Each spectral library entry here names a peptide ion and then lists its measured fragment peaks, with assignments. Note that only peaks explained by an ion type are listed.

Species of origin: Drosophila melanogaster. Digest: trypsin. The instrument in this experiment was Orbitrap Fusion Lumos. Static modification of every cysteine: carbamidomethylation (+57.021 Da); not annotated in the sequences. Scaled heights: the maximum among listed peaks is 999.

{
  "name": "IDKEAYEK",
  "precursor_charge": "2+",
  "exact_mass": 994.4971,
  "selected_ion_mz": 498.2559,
  "ions": [[129.1016, 115, "y(1)-H2O"], [130.0855, 33, "y(1)-NH3"], [136.0752, 18, "Imm-Y"], [147.1120, 72, "y(1)"], [201.1228, 59, "a(2)"], [229.1178, 58, "b(2)"], [244.1270, 22, "internal-DK"], [258.1453, 27, "y(2)-H2O"], [276.1561, 30, "y(2)"], [293.1133, 13, "internal-YE"], [357.2137, 11, "b(3)"], [364.1507, 11, "internal-EAY"], [432.7081, 13, "y(7)-H2O^2+"], [433.2066, 21, "y(7)-NH3^2+"], [439.2196, 51, "y(3)"], [468.2511, 18, "b(4)-H2O"], [486.2600, 23, "b(4)"], [492.2442, 20, "y(4)-H2O"], [510.2572, 117, "y(4)"], [557.2877, 19, "b(5)"], [621.2908, 57, "y(5)-H2O"], [622.2700, 13, "y(5)-NH3"], [639.3002, 258, "y(5)"], [702.3554, 12, "b(6)-H2O"], [720.3494, 27, "b(6)"], [749.3724, 25, "y(6)-H2O"], [750.3673, 122, "y(6)-NH3"], [767.3929, 623, "y(6)"], [849.3978, 24, "b(7)"], [864.4121, 56, "y(7)-H2O"], [882.4175, 999, "y(7)"]]
}
Estimated probability: 99%

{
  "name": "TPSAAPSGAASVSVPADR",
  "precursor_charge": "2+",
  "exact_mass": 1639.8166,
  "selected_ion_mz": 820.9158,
  "ions": [[171.1113, 10, "a(2)"], [175.1168, 13, "y(1)"], [199.1060, 17, "b(2)"], [238.1171, 13, "internal-PSA-H2O"], [256.1275, 13, "internal-PSA"], [286.1390, 10, "b(3)"], [313.1500, 10, "internal-APSG"], [327.1646, 26, "internal-PSAA"], [339.1646, 32, "b(4)-H2O"], [357.1743, 52, "b(4)"], [400.2169, 39, "a(5)"], [410.2016, 81, "b(5)-H2O"], [428.2124, 146, "b(5)"], [458.2349, 89, "y(4)"], [644.3381, 33, "y(6)"], [743.4004, 12, "y(7)"], [830.4336, 46, "y(8)"], [901.4734, 54, "y(9)"], [972.5095, 17, "y(10)"], [1029.5258, 33, "y(11)"], [1116.5715, 45, "y(12)"], [1165.5869, 15, "b(14)-H2O"], [1195.6179, 14, "y(13)-H2O"], [1213.6144, 999, "y(13)"], [1284.6532, 110, "y(14)"], [1355.7015, 20, "y(15)"], [1442.7224, 53, "y(16)"], [1539.7732, 51, "y(17)"], [1640.8242, 440, "precursor"]]
}
Estimated probability: 99%

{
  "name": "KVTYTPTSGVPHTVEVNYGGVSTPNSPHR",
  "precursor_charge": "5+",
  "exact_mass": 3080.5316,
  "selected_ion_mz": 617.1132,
  "ions": [[175.1179, 31, "y(1)"], [278.1149, 26, "internal-NY"], [345.1734, 24, "y(6)-H2O^2+"], [345.6749, 40, "y(6)-NH3^2+"], [409.2271, 64, "y(3)"], [492.2791, 32, "b(4)"], [496.2641, 38, "y(4)"], [497.7609, 28, "y(9)^2+"], [546.2650, 26, "y(11)-NH3^2+"], [564.2766, 27, "internal-PHTVE"], [575.3236, 71, "b(5)-H2O"], [593.3270, 135, "b(5)"], [610.3097, 76, "y(5)"], [636.3093, 64, "y(12)^2+"], [707.3559, 999, "y(6)"], [791.4211, 31, "b(7)"], [808.4095, 199, "y(7)"], [877.4192, 33, "y(8)-H2O"], [895.4339, 497, "y(8)"], [897.4589, 35, "b(17)-NH3^2+"], [907.4578, 49, "y(17)^2+"], [1051.5265, 93, "y(10)"], [1108.5404, 239, "y(11)"], [1579.7993, 126, "b(15)-H2O"], [1597.8210, 402, "b(15)"], [1678.8621, 108, "b(16)-H2O"], [1696.8811, 278, "b(16)"], [1792.9070, 268, "b(17)-H2O"], [1810.9248, 659, "b(17)"], [2071.0342, 90, "b(20)-NH3"]]
}
Estimated probability: 99%